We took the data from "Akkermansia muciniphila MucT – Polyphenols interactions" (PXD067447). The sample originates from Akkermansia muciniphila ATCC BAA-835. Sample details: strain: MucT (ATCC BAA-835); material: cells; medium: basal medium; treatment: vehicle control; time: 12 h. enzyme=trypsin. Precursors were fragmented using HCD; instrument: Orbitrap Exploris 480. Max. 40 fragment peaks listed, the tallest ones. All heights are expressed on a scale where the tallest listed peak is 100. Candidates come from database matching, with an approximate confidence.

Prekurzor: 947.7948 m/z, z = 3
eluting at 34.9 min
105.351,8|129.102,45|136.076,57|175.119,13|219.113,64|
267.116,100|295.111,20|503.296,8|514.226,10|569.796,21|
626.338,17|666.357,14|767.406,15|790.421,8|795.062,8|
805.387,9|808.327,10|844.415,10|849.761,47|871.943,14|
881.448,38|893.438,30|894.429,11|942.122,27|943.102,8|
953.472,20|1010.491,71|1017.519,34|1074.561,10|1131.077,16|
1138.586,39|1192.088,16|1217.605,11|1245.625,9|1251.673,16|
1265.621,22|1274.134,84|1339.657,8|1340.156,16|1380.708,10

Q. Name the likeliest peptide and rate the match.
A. YMGGGDNIKYYAQELKENTYNLTR [firm]

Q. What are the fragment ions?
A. 267.12 -> a2 | 1274.13 -> y22²⁺ | 1010.49 -> y8 | 136.08 -> Imm-Y | 1138.59 -> y9 | 881.45 -> y7 | 1017.52 -> y16²⁺ | 893.44 -> y23³⁺ | 942.12 -> precursor-NH3³⁺ | 1265.62 -> y22-NH3²⁺ | 569.80 -> y9²⁺ | 295.11 -> b2 | 953.47 -> y15²⁺ | 626.34 -> y10²⁺ | 1340.16 -> y23²⁺ M+1 | 1251.67 -> y10 | 1131.08 -> y18²⁺ | 767.41 -> y6 | 666.36 -> y5 | 871.94 -> y14²⁺ | 175.12 -> y1 | 808.33 -> b8 | 1380.71 -> y11 | 1245.63 -> y21²⁺ | 1339.66 -> y23²⁺ | 503.30 -> y4